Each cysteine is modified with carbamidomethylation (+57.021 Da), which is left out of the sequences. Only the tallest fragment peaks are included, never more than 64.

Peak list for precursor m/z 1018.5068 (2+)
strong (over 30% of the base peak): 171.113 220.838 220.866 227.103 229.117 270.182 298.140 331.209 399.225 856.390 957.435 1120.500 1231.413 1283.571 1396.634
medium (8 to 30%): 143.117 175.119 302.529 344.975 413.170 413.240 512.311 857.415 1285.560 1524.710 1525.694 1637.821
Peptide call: AVVELQIYYTGSHEDGVR
Match confidence: almost certain
Modifications: none; Molecular formula: C90H138N24O30; Calculated mass: 2035.0011 Da; Precursor mass error: -1.0 ppm; Share of listed intensity explained: 57%; Cleavages seen: 11 of 17; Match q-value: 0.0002; Observed mass: 2034.999 Da
Explained peaks:
- y(1), 175.119
- y(3), 331.209
- y(8), 856.390
- y(9), 957.435
- y(10), 1120.500
- y(11), 1283.571
- y(12), 1396.634
- y(13), 1524.710
- y(14), 1637.821
- b(2), 171.113
- b(3), 270.182
- b(4), 399.225
- b(5), 512.311
- a(2), 143.117
- VE internal, 229.117

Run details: Taxon: Toxoplasma gondii RH. Experimental condition: strain: RH TIR1; material: tachyzoites grown in human foreskin fibroblasts; genotype: parental (RHTIR1); treatment: no auxin (IAA); time: 48 h post-infection; extract: anti-HA immunoprecipitate. The enzyme used for digestion was trypsin. Fragmentation: HCD; instrument: Q Exactive HF.